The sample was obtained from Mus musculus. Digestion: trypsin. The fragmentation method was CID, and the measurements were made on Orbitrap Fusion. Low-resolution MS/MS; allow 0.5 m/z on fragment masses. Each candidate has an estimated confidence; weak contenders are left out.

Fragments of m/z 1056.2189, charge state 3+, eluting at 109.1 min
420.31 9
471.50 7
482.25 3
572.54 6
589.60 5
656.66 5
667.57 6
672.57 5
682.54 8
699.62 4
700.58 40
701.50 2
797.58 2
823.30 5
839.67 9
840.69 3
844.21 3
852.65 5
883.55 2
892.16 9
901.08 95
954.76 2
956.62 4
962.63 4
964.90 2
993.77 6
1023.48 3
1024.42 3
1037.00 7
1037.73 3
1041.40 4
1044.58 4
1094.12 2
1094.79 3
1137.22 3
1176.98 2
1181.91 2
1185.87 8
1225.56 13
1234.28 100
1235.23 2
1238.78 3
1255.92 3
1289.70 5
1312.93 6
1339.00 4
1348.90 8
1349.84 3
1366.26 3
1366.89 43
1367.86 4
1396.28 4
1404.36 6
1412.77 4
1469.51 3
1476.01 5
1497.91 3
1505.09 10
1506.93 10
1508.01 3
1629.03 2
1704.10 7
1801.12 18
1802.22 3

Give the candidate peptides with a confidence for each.
[TMT6plex]-LQTQPPSLSGQPPMYSGTLDC[Carbamidomethyl]FRK[TMT6plex]
Conf.: 0.99

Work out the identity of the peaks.
y4 (839.67); y4++ (420.31); y5 (954.76); y9 (1312.93); y10 (1476.01); y12 (1704.10); y12++ (852.65); y13 (1801.12); y13++ (901.08); y15++ (993.77); y18++ (1137.22); y19++ (1185.87); y20++ (1234.28); y23++ (1412.77); b2 (471.50); b3 (572.54); b4 (700.58); b5 (797.58); b8 (1094.79); b9 (1181.91); b10 (1238.78); b11 (1366.89); b23++ (1396.28); y13-H2O++ (892.16); y20-H2O++ (1225.56); b4-H2O (682.54); b16-H2O++ (962.63); a4 (672.57); y22++ or b11-H2O (1348.90); b4 isotope (701.50); y4 isotope (840.69); b11 isotope (1367.86); y13 isotope (1802.22)

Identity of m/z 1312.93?
The peak at m/z 1312.93 comes from y9, that is, the last 9 residues (SGTLDCFRK), charge 1+.